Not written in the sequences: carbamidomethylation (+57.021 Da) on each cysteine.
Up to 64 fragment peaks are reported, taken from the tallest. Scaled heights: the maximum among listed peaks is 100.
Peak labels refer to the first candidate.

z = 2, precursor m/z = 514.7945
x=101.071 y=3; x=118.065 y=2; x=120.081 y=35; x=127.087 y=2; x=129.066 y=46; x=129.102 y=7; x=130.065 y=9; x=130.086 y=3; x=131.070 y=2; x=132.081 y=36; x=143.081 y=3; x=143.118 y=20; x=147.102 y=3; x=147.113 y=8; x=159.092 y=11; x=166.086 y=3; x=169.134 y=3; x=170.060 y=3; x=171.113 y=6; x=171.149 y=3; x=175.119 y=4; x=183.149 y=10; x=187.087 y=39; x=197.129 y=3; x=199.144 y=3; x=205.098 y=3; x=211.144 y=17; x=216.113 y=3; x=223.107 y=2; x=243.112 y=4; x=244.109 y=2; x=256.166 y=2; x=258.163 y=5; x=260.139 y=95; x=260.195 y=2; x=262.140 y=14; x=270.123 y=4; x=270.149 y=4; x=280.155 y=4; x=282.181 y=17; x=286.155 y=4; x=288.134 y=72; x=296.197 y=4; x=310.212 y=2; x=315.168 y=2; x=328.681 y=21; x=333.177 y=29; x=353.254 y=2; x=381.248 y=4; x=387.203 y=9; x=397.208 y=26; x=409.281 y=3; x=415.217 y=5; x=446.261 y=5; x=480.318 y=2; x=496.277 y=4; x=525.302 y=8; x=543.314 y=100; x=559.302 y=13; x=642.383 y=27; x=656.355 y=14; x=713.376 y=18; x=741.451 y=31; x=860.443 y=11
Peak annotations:
y1 +K	147.113
y2 +D	262.140
y3 +A	333.177
y4 +L	446.261
y5 +P	543.314
y6 +V	642.383
y7 +V	741.451
b2 +TW	288.134
b3 +V	387.203
y1-H2O	129.102
y1-NH3	130.086
y3-H2O	315.168
y5-H2O	525.302
b2-H2O	270.123
a2	260.139
int(VP-CO)	169.134
int(VV-CO)	171.149
int(PL-CO)	183.149
int(VP)	197.129
int(VV)	199.144
int(PL)	211.144
int(WV-CO)	258.163
int(PLA)	282.181
int(WV)	286.155
int(VVP)	296.197
int(VPL)	310.212
int(VPLA)	381.248
int(PLAD)	397.208
int(VVPL)	409.281
imm(W)	159.092
Leading candidate: TWVVPLADK
Confidence: 99%
Modified residues: none; Chemical formula: C49H77N11O13; Backbone bonds with an ion: 7 of 8; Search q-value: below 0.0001; Observed mass: 1027.574 Da

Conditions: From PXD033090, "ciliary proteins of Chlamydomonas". Sampled organism(s): Chlamydomonas reinhardtii. Sample conditions: strain: 21gr (CC-1690, mt+); genotype: wild type; material: cilia. The enzyme used for digestion was trypsin. Setup: Q Exactive HF, HCD.